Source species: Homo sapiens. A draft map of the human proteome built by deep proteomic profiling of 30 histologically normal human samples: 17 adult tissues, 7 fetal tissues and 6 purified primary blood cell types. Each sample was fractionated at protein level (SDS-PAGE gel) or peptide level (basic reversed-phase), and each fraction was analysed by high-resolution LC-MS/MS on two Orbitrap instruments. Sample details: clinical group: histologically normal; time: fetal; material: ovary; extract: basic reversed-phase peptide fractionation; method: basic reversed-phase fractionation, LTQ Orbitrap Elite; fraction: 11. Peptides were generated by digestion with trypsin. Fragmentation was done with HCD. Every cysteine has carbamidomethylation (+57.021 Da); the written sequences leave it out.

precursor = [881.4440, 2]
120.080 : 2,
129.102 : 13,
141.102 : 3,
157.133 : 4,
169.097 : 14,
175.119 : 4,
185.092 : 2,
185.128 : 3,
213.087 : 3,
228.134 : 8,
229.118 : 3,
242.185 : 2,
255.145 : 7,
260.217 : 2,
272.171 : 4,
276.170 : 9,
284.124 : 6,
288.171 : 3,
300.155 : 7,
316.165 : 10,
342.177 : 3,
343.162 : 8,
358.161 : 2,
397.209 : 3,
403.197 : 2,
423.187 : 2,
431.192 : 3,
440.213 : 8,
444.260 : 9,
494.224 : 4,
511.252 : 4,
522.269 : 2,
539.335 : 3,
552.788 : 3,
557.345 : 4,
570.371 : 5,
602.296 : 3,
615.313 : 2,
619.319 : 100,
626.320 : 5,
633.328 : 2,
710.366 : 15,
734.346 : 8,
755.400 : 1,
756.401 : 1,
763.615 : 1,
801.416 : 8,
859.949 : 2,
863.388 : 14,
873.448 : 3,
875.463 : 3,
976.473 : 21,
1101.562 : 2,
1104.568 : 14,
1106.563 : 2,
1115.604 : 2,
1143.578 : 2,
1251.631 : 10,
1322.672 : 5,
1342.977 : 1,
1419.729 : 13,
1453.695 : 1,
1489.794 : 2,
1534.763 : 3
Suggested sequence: (+43.01)-ALDPAFKIEDPYSPR
Confidence in the match: confident
Chemical formula: C80H120N20O25 | Monoisotopic mass: 1760.8733 Da | Bonds covered: 12 of 14 | Protein's organism: Homo sapiens
Ion assignments: 120.080 -> F immonium, 141.102 -> int(PA-CO), 169.097 -> int(PA), 175.119 -> y1, 185.092 -> int(SP), 213.087 -> int(DP), 228.134 -> b2, 229.118 -> int(LD), 242.185 -> int(KI), 255.145 -> y2-NH3, 272.171 -> y2, 276.170 -> int(FK), 284.124 -> int(DPA), 316.165 -> int(PAF), 342.177 -> y3-NH3, 343.162 -> b3, 358.161 -> int(IED), 397.209 -> int(LDPA), 431.192 -> int(DPAF), 440.213 -> b4, 444.260 -> int(PAFK), 511.252 -> b5, 522.269 -> y4, 552.788 -> y9++, 557.345 -> int(PAFKI), 602.296 -> y5-NH3, 619.319 -> y5, 626.320 -> y10++, 710.366 -> y12++, 734.346 -> y6, 863.388 -> y7, 976.473 -> y8, 1104.568 -> y9, 1143.578 -> b10, 1251.631 -> y10, 1322.672 -> y11, 1419.729 -> y12, 1534.763 -> y13